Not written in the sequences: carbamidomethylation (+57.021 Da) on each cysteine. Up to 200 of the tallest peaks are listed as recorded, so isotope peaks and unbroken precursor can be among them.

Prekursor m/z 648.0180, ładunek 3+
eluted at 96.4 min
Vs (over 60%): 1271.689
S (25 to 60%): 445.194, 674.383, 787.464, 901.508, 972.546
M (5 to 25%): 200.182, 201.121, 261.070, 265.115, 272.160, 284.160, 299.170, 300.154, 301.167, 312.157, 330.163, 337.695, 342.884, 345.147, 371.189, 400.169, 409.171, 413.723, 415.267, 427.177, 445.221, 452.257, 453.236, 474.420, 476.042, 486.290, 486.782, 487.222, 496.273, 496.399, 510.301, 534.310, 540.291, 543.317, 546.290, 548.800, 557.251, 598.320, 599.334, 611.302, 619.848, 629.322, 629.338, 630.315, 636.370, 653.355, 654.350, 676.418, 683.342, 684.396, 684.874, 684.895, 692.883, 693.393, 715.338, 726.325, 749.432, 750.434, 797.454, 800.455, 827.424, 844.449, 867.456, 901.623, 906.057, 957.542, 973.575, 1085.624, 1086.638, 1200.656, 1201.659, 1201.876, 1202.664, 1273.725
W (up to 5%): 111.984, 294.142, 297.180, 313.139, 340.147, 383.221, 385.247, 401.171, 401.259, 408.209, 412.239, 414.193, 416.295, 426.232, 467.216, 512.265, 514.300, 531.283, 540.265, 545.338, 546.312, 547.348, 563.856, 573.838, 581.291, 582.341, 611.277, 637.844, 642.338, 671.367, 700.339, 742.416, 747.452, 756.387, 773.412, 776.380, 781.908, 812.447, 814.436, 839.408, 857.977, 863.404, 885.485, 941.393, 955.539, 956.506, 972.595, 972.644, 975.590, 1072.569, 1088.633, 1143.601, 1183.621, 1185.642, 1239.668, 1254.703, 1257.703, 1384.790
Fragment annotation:
416.295 → y3
545.338 → y4
674.383 → y5
337.695 → y5²⁺
787.464 → y6
901.508 → y7
972.546 → y8
486.782 → y8²⁺
1085.624 → y9
543.317 → y9²⁺
1200.656 → y10
1271.689 → y11
1384.790 → y12
692.883 → y12²⁺
749.432 → y13²⁺
445.194 → b4
671.367 → b6
534.310 → y9-H2O²⁺
1183.621 → y10-NH3
427.177 → b4-H2O
540.265 → b5-H2O
653.355 → b6-H2O
839.408 → b8-H2O
201.121 → a2
642.338 → prec-NH3³⁺
299.170 → internal-IAN
300.154 → internal-LAD
312.157 → internal-IDT-H2O
330.163 → internal-IDT
371.189 → internal-ADIA
1201.659 → y10 M+1
1202.664 → y10 M+2
Candidate: DIDTILADIANLEEIRK
Est. probability: 0.99
Mods: none; Chemical formula: C84H144N22O30; Mass error: -5.0 ppm

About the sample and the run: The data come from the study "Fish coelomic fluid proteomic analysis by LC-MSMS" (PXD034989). Digestion of the proteins employed trypsin. Mass spectrometer used: timsTOF Pro.